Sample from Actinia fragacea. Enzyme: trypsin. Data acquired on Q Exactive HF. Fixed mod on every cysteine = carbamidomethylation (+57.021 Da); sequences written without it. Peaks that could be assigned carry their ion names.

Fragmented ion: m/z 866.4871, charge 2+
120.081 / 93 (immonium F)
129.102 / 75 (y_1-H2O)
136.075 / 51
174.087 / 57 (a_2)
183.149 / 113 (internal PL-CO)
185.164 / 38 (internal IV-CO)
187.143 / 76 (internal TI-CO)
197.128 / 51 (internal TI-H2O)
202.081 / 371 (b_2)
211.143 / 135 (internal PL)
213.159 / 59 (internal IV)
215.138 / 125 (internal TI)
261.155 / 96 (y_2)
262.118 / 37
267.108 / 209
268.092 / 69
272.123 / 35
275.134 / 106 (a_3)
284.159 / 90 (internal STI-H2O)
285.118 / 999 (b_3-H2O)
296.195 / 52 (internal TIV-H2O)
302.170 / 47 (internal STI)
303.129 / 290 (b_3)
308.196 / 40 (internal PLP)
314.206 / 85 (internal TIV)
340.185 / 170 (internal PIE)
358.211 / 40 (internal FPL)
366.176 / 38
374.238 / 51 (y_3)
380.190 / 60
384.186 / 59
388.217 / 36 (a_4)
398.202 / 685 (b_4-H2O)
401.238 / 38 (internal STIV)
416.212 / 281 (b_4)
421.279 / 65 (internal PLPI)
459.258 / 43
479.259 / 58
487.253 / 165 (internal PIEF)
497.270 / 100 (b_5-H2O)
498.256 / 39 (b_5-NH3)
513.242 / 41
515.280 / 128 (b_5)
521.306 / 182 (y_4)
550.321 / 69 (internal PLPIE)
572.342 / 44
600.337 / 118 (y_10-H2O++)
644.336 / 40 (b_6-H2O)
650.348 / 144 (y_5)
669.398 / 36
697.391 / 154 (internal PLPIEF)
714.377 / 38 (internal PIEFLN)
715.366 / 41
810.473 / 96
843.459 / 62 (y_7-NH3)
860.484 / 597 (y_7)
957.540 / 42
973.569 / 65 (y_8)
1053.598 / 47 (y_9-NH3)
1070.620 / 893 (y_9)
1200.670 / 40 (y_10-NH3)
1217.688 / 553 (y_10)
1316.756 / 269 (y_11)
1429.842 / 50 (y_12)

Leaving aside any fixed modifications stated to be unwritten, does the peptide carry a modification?
The answer is no.

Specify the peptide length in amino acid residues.
A total of 15 residues.

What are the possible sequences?
NSTIVFPLPIEFLNK (confidence 0.99)

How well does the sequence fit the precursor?
Calc. m/z 866.4876, error -0.6 ppm.